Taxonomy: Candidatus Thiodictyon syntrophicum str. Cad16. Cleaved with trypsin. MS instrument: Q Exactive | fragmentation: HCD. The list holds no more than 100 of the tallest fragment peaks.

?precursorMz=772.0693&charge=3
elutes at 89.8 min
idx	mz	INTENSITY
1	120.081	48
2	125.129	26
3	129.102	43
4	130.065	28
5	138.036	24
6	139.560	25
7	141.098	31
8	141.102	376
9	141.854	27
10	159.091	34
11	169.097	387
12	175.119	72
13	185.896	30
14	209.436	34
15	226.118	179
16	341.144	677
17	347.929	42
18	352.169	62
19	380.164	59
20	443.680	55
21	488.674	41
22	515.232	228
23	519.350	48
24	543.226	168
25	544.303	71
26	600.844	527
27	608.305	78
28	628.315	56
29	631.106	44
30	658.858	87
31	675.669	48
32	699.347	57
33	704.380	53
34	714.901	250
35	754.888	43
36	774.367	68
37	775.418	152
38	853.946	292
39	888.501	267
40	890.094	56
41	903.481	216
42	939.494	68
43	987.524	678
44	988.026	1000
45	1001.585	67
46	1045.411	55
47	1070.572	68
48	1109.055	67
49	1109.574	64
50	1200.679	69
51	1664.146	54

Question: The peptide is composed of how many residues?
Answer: Residue count: 21.

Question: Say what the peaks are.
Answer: 175.119 = y1+ +R; 544.303 = y9++; 1200.679 = y10+ +L; 600.844 = y10++; 714.901 = y12++ +LD; 853.946 = y14++ +YD; 903.481 = y15++ +V; 987.524 = y17++ +PA; 169.097 = b2+ +PA; 226.118 = b3+ +G; 341.144 = b4+ +D; 608.305 = b7+ +PAV; 1070.572 = y9-NH3+; 141.102 = a2+; 120.081 = F immonium; 988.026 = y17++ iso1

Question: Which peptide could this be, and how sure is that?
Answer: PAGDPAVYDLDLPLFEVGNRR, 99%

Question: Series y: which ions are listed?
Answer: y1, y9, y10, y12, y14, y15 and y17.

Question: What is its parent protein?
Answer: DUF4340 domain-containing protein (THSYN_04140, A0A2K8U3S7), residues 163 to 183.

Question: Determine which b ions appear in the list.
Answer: b2, b3, b4 and b7.